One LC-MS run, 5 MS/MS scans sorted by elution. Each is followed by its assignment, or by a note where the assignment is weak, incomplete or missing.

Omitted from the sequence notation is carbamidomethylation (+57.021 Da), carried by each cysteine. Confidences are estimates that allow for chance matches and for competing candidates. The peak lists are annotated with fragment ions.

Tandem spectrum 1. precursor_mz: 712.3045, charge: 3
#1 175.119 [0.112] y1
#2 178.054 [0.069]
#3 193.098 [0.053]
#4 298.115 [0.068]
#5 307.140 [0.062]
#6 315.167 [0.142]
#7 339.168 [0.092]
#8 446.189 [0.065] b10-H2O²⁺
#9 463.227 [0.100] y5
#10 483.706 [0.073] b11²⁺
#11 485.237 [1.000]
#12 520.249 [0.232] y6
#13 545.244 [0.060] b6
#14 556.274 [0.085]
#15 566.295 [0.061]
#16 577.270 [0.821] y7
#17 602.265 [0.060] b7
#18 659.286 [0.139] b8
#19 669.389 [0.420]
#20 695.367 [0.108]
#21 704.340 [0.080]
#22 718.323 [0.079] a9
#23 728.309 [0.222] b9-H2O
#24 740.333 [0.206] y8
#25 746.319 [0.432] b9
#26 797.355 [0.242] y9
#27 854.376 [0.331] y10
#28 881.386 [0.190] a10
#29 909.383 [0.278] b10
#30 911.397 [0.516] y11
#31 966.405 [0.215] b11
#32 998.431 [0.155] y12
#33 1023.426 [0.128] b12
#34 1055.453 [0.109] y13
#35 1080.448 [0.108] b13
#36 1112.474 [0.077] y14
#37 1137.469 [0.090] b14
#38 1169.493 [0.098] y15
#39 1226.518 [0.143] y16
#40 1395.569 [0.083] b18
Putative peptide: [+43.0058]-GSRGGSGGSYGGGGSGGGYGGGSGSR
Probability: 0.90
Next best: n/a
Chemical formula: C81H123N33O36
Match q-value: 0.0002
Measured neutral mass: 2133.892 Da
Stretches of unproven order: G1-S6, G22-S25

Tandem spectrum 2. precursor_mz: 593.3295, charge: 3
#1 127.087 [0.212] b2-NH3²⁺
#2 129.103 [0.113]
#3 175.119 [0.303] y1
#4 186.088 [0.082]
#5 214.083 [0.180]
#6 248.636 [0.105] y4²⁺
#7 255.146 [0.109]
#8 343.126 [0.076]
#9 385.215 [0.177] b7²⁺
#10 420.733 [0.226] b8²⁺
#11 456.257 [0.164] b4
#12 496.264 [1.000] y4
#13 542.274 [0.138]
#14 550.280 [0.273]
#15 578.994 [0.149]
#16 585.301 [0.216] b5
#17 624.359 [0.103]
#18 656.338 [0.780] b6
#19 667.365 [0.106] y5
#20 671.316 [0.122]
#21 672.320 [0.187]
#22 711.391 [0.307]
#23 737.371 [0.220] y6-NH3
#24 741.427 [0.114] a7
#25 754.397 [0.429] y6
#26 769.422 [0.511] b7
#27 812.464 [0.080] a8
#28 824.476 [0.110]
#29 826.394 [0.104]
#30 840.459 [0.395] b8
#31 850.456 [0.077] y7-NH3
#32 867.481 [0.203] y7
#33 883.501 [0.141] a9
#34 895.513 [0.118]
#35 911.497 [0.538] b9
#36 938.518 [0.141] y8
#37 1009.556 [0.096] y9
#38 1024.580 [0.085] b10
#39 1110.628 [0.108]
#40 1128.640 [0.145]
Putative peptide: RLADEALAALSK[+43.0058]PSHR
Probability: 0.90
Next best: n/a
Chemical formula: C75H128N26O24
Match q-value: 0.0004
Measured neutral mass: 1776.967 Da
Stretches of unproven order: R1-D4, P13-H15

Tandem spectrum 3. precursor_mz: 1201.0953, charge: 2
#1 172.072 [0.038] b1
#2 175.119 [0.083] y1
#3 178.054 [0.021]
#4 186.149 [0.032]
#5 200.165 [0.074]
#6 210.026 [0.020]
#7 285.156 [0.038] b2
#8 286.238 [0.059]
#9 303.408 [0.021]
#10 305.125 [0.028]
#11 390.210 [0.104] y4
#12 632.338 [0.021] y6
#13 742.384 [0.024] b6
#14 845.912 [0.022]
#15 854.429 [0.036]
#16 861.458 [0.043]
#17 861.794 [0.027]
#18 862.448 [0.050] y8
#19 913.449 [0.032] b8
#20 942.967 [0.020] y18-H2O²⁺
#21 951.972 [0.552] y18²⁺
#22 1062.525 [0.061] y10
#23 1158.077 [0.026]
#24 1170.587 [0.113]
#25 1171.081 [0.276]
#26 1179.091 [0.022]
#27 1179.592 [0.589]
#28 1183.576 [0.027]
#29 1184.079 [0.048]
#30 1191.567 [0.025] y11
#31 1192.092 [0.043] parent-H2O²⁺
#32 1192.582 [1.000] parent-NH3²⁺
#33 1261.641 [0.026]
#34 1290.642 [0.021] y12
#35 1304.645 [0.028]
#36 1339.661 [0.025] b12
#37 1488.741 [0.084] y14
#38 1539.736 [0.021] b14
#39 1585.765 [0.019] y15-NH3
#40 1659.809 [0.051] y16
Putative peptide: [+43.0058]-QIVDSRGNPTVEAEVMLESGAR
Probability: 0.85
Next best: n/a
Chemical formula: C98H165N31O37S
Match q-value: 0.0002
Measured neutral mass: 2400.176 Da
Stretches of unproven order: V3-D4, S5-R6, G7-N8, P9-T10, A13-E14, V15-M16, L17-E18, S19-A21

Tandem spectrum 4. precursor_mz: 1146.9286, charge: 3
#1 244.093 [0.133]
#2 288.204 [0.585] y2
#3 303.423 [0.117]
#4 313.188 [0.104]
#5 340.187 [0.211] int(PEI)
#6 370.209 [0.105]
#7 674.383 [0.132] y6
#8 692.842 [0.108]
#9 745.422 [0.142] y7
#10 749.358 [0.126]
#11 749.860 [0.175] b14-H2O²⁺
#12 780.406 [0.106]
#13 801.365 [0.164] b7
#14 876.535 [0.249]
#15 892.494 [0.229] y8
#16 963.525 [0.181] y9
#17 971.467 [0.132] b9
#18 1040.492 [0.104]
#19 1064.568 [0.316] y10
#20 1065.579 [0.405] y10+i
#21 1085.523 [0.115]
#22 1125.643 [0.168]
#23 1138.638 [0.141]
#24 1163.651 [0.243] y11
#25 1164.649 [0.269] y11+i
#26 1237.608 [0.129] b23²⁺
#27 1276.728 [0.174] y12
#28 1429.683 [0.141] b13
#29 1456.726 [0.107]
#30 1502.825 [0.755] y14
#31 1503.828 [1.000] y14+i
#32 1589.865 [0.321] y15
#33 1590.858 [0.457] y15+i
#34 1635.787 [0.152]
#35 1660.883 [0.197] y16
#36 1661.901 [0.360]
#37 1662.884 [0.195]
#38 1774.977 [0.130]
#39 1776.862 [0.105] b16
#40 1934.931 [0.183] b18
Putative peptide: NFPGRNDGIN[+0.9840]ETLSFLASPEIVTAFAITGDLR with an M+2 precursor
Probability: 0.80
Next best: NFPGRNDGINETLSFLASPEIVTAFAITGDLR with an M+3 precursor [0.10]
Measured neutral mass: 3437.764 Da (M+2 peak)

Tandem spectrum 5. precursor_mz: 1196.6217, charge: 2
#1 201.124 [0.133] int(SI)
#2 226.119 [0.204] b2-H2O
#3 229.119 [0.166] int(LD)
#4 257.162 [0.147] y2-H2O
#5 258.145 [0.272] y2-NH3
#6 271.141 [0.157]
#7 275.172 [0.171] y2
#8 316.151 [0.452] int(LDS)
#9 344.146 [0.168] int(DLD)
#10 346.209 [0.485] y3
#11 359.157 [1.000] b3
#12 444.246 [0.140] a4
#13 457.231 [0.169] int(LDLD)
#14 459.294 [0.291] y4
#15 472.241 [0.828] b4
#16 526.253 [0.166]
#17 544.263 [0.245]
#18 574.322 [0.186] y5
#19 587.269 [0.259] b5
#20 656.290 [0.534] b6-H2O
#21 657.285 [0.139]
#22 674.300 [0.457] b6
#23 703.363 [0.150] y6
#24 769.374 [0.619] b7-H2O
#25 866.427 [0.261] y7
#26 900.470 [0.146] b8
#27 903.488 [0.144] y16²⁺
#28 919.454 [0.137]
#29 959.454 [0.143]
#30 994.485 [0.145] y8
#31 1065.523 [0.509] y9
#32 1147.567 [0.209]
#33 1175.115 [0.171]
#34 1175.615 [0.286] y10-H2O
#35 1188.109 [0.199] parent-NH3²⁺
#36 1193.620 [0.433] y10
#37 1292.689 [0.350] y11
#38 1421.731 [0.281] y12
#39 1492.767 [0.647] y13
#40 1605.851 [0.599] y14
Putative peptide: [+43.0058]-SLDLDSIIAEVKAQYEDIAQK
Probability: 0.90
Next best: n/a
Chemical formula: C104H170N26O38
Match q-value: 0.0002
Measured neutral mass: 2391.229 Da
Stretches of unproven order: S1-D3, Q20-K21

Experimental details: This one is from Candidatus Nitrospira inopinata. Proteolysis was carried out with trypsin. Fragmentation by HCD; spectra measured on Q Exactive HF.